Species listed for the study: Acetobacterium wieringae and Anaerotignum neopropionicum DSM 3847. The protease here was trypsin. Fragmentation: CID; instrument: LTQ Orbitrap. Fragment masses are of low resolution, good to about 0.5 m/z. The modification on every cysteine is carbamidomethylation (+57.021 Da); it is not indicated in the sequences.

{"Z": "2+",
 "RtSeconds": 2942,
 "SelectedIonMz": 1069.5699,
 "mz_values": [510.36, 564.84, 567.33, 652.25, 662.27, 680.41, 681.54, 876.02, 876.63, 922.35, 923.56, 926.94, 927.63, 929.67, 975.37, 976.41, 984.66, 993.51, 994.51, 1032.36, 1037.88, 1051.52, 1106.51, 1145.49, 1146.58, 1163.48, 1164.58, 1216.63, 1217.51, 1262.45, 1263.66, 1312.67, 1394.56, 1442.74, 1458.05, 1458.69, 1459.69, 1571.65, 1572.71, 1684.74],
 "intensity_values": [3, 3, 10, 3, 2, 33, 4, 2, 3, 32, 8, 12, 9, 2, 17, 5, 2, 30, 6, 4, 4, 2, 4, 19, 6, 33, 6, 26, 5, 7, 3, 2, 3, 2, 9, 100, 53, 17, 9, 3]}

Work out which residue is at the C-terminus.
K = lysine.

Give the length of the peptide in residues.
Number of residues: 20.

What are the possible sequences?
GIDPALLPVVGIAPEWM(+15.99)SEK (99%)

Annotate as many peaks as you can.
[(1458.69, "y13"), (1459.69, "y13 M+1"), (680.41, "b7"), (1163.48, "y10"), (922.35, "y7"), (993.51, "y8"), (1216.63, "b13"), (1145.49, "b12 or y10-18"), (1571.65, "y14"), (975.37, "y8-18 or b10"), (926.94, "y17(2+)"), (567.33, "b6"), (1572.71, "y14 M+1"), (1262.45, "y11"), (1164.58, "y10 M+1"), (994.51, "y8 M+1"), (1217.51, "b13 M+1"), (1106.51, "y9"), (681.54, "b7 M+1"), (876.63, "b9"), (510.36, "y4"), (1684.74, "y15"), (652.25, "a7"), (984.66, "y18(2+)"), (662.27, "b7-18"), (1442.74, "b15")]